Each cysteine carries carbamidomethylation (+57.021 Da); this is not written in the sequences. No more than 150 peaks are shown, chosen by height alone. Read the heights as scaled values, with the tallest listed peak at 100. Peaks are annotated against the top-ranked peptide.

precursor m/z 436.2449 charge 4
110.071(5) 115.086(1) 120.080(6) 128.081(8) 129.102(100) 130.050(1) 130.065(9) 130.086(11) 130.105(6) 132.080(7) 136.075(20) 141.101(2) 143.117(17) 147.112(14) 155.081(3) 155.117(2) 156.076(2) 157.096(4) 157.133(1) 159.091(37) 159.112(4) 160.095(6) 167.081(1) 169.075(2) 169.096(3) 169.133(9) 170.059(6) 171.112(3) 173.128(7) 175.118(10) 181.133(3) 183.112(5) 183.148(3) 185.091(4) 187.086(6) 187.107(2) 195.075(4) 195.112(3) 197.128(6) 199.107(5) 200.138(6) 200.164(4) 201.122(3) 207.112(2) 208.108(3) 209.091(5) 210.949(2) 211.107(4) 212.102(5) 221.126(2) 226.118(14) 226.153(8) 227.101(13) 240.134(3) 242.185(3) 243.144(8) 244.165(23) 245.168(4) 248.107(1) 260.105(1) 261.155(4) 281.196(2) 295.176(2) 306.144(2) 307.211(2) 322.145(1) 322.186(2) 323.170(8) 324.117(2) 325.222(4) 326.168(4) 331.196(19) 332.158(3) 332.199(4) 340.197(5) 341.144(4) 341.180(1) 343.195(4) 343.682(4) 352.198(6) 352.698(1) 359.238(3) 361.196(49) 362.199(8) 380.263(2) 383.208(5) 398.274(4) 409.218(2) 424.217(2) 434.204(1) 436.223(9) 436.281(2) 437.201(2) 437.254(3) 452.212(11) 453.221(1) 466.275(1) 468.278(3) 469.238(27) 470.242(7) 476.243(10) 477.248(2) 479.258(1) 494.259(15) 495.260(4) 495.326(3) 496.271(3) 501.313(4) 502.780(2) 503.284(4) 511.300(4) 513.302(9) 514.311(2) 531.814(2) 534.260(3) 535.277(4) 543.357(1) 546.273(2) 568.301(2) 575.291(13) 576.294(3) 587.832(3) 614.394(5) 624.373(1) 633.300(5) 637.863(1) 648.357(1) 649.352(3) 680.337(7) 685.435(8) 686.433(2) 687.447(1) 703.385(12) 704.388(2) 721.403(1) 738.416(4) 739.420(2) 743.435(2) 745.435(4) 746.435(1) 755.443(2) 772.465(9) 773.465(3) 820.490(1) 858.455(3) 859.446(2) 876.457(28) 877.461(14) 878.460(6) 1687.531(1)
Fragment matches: [(147.112, "y1"), (244.165, "y2"), (331.196, "y3"), (494.259, "y4"), (680.337, "y5"), (876.457, "y7"), (502.780, "y8++"), (587.832, "y10++"), (243.144, "b2"), (340.197, "b3"), (469.238, "b4"), (568.301, "b5"), (738.416, "b7"), (531.814, "b10++"), (129.102, "y1-H2O"), (130.086, "y1-NH3"), (226.153, "y2-H2O"), (157.096, "y3-H2O++"), (476.243, "y4-H2O"), (332.158, "y5-NH3++"), (858.455, "y7-H2O"), (226.118, "b2-NH3"), (322.186, "b3-H2O"), (323.170, "b3-NH3"), (452.212, "b4-NH3"), (361.196, "b7-NH3++"), (143.117, "int. GL-CO"), (167.081, "int. SP-H2O"), (169.133, "int. PV-CO"), (171.112, "int. GL"), (185.091, "int. SP"), (197.128, "int. PV"), (199.107, "int. PE-CO"), (209.091, "int. PE-H2O"), (212.102, "int. NP"), (227.101, "int. PE"), (242.185, "int. LK"), (325.222, "int. KPV"), (326.168, "int. PEV"), (341.144, "int. NPE"), (383.208, "int. PVW"), (398.274, "int. VGLK"), (496.271, "int. PEVGL"), (511.300, "int. KPVW"), (546.273, "int. PVWY"), (624.373, "int. PEVGLK"), (633.300, "int. PVWYS"), (136.075, "Imm-Y"), (159.091, "Imm-W"), (160.095, "Imm-W isotope"), (245.168, "y2 isotope"), (332.199, "y3 isotope"), (470.242, "b4 isotope"), (477.248, "y4-H2O isotope"), (495.260, "y4 isotope"), (739.420, "b7 isotope"), (877.461, "y7 isotope"), (878.460, "y7 2nd isotope")]
Potential peptides:
- KNPEVGLKPVWYSPK - almost certain, 99%
Mods: none | Chemical formula: C83H128N20O21 | Intensity explained: 65% | Observed mass: 1740.950 Da

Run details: The sample was sourced from Homo sapiens. Fragmentation type: HCD.